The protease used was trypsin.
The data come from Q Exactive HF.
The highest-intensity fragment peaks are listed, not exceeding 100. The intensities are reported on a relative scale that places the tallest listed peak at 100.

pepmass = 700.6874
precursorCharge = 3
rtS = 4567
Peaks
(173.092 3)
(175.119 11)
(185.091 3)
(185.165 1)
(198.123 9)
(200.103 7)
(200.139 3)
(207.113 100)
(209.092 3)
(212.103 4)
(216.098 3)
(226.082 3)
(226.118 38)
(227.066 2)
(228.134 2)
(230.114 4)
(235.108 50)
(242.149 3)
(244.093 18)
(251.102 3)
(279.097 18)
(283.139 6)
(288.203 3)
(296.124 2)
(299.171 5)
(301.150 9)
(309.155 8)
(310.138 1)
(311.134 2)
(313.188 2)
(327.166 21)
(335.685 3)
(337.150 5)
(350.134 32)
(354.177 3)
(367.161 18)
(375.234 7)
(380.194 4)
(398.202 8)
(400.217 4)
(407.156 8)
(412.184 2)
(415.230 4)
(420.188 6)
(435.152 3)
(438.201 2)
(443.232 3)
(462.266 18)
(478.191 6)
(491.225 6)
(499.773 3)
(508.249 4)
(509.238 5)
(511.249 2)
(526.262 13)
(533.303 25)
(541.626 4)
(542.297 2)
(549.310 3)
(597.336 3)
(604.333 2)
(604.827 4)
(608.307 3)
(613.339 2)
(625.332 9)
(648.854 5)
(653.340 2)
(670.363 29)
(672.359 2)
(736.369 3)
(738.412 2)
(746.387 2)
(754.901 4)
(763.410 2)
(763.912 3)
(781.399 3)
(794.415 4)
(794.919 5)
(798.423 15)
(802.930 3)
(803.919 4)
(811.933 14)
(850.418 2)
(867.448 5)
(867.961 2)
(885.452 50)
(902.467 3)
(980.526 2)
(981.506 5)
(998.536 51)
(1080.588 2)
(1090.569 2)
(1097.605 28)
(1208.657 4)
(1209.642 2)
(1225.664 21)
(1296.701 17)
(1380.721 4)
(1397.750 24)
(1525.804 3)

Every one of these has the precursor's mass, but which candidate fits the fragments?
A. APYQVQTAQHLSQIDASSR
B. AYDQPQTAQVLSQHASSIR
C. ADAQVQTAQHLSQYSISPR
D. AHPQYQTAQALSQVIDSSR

B, i.e. AYDQPQTAQVLSQHASSIR. Matches (b and y ions) = 1 for A, 25 for B, 1 for C and 1 for D.

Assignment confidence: 99%
Explained peaks: 175.119: y1, 288.203: y2, 375.234: y3, 462.266: y4, 533.303: y5, 670.363: y6, 335.685: y6^2, 798.423: y7, 885.452: y8, 443.232: y8^2, 998.536: y9, 499.773: y9^2, 1097.605: y10, 549.310: y10^2, 1225.664: y11, 613.339: y11^2, 1296.701: y12, 648.854: y12^2, 1397.750: y13, 1525.804: y14, 763.410: y14^2, 811.933: y15^2, 235.108: b2, 350.134: b3, 478.191: b4, 653.340: y6-NH3, 781.399: y7-NH3, 867.448: y8-H2O, 980.526: y9-H2O, 981.506: y9-NH3, 1080.588: y10-NH3, 604.333: y11-H2O^2, 604.827: y11-NH3^2, 1380.721: y13-NH3, 754.901: y14-NH3^2, 802.930: y15-H2O^2, 207.113: a2, 173.092: int TA, 198.123: int QP-CO, 200.103: int AQ, 200.139: int QV-CO, 212.103: int QT-H2O, 216.098: int SQ, 226.118: int QP, 228.134: int QV, 230.114: int QT, 244.093: int DQ, 251.102: int YD-CO, 279.097: int YD, 283.139: int QTA-H2O, 299.171: int AQV, 301.150: int QTA, 309.155: int PQT-H2O, 327.166: int PQT, 354.177: int QPQ, 398.202: int PQTA, 400.217: int TAQV, 407.156: int YDQ, 526.262: int PQTAQ, 625.332: int PQTAQV, 763.912: y14^2+i